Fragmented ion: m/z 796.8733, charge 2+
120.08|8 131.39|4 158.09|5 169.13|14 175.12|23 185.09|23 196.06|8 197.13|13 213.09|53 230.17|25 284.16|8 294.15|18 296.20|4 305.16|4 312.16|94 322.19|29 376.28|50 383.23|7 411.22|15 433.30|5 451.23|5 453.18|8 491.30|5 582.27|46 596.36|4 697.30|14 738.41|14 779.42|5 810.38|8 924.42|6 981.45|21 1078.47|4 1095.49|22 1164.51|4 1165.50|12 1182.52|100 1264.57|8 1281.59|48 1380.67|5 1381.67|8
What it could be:
1. DPVVSNGNLDMEFR 99%
Mods: none
Precursor error: +1.2 ppm
Intensity explained: 83%
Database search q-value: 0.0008
Protein's organism: Mus musculus
Precursor neutral mass: 1591.732 Da
Stretches of unproven order: D1-P2
Annotated peaks: {"120.08": "immonium F", "158.09": "y1-NH3", "169.13": "internal PV-CO", "175.12": "y1", "185.09": "a2", "197.13": "internal PV", "213.09": "b2", "284.16": "a3", "294.15": "b3-H2O", "296.20": "internal PVV", "305.16": "y2-NH3", "312.16": "b3", "322.19": "y2", "383.23": "a4", "411.22": "b4", "451.23": "y3", "582.27": "y4", "697.30": "y5", "810.38": "y6", "924.42": "y7", "981.45": "y8", "1078.47": "y9-NH3", "1095.49": "y9", "1164.51": "y10-H2O", "1165.50": "y10-NH3", "1182.52": "y10", "1264.57": "y11-NH3", "1281.59": "y11", "1380.67": "y12", "1381.67": "y12 iso1"}

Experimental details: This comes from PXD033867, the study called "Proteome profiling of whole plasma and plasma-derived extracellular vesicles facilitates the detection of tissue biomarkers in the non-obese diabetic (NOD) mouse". The origin of the sample is Mus musculus. Sample details: strain: NOD; fraction: HiRIEF fraction 02. The digest was prepared with trypsin. For these measurements the instrument was Q Exactive HF and fragmentation was done by HCD.